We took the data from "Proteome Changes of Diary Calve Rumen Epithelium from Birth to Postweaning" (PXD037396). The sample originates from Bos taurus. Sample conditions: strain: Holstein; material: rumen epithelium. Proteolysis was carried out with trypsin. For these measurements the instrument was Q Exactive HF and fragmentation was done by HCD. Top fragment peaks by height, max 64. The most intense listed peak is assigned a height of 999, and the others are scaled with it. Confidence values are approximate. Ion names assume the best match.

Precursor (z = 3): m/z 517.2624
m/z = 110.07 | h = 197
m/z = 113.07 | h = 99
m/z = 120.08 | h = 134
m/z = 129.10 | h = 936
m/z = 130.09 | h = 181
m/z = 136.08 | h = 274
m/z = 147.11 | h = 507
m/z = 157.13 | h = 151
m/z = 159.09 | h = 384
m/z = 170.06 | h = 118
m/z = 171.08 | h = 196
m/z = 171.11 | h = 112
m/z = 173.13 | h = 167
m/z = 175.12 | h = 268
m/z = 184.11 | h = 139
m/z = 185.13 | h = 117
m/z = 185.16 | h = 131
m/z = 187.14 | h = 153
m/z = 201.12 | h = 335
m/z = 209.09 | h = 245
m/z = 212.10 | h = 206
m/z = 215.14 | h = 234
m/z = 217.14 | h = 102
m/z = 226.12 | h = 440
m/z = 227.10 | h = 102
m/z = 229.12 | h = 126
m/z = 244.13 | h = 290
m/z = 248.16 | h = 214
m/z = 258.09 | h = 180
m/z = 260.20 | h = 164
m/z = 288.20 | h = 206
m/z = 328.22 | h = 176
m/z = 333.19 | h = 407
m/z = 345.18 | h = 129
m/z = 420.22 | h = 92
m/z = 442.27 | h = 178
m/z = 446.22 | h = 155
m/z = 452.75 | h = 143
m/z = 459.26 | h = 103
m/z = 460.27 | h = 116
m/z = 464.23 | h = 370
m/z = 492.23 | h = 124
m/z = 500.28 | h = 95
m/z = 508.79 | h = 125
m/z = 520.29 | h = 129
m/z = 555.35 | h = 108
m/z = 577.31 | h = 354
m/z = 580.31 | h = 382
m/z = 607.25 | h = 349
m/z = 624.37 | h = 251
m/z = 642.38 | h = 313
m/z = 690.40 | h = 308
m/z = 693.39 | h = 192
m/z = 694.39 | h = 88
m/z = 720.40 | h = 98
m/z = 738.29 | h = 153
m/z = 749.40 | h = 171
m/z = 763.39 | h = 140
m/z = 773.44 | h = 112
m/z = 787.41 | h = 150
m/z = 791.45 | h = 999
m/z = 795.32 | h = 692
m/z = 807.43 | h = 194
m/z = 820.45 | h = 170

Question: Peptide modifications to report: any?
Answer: Modifications to report: none.

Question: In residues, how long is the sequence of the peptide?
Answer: 14 amino acid residues.

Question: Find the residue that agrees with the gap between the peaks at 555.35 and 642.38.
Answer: Gap: 87.03 | Match: serine (S) | Residue mass: 87.03

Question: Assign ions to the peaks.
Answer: 147.11 = y1 +K, 248.16 = y2 +T, 492.23 = y4 +DE, 607.25 = y5 +D, 738.29 = y6 +M, 795.32 = y7 +G, 442.27 = b4, 555.35 = b5 +I, 642.38 = b6 +S, 129.10 = y1-H2O, 130.09 = y1-NH3, 624.37 = b6-H2O

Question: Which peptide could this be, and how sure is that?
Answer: KLAEISLGMDDETK - 0.99
Likely also present: DKTIIMWK [z=2] - 244.13 = b2, 333.19 = y2, 345.18 = b3, 464.23 = y3, 577.31 = y4, 690.40 = y5, 791.45 = y6